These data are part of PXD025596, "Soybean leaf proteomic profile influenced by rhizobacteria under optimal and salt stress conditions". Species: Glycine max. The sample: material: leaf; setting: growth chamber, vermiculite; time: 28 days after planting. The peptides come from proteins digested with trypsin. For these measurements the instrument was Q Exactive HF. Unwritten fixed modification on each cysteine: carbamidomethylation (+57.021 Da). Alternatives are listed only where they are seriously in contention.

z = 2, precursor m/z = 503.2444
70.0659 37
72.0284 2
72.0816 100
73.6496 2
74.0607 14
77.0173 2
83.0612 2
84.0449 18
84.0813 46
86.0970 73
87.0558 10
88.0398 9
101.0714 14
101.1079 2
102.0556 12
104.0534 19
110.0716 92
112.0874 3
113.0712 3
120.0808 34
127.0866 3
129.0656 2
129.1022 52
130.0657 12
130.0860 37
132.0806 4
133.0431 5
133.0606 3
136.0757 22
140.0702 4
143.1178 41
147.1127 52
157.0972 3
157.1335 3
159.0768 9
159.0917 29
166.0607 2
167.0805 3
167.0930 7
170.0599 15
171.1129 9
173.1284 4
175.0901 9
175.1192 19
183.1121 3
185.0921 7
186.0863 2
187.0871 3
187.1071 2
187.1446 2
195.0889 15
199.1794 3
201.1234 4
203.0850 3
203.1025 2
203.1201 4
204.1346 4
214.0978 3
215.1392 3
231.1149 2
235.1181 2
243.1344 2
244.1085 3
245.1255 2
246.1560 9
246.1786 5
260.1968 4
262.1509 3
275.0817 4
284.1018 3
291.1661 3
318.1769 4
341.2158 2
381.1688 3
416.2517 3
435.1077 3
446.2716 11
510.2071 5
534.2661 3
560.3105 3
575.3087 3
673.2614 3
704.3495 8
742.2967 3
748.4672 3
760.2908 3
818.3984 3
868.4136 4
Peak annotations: [(147.1127, "y1"), (246.1786, "y2"), (868.4136, "y7"), (195.0889, "b2"), (381.1688, "b3"), (510.2071, "b4"), (673.2614, "b5"), (760.2908, "b6"), (129.1022, "y1-H2O"), (130.0860, "y1-NH3"), (742.2967, "b6-H2O"), (167.0930, "a2"), (72.0816, "V immonium"), (84.0449, "E-H2O immonium"), (84.0813, "K-NH3 immonium"), (101.1079, "K immonium"), (102.0556, "E immonium"), (110.0716, "H immonium"), (136.0757, "Y immonium"), (159.0917, "W immonium")]
Rank 1: HGWEYSVK [0.99]
Chemical formula: C47H64N12O13 | Calculated monoisotopic mass: 1004.4716 Da | Mass error: +2.6 ppm | Bonds covered: 7 of 7 | Neutral mass: 1004.474 Da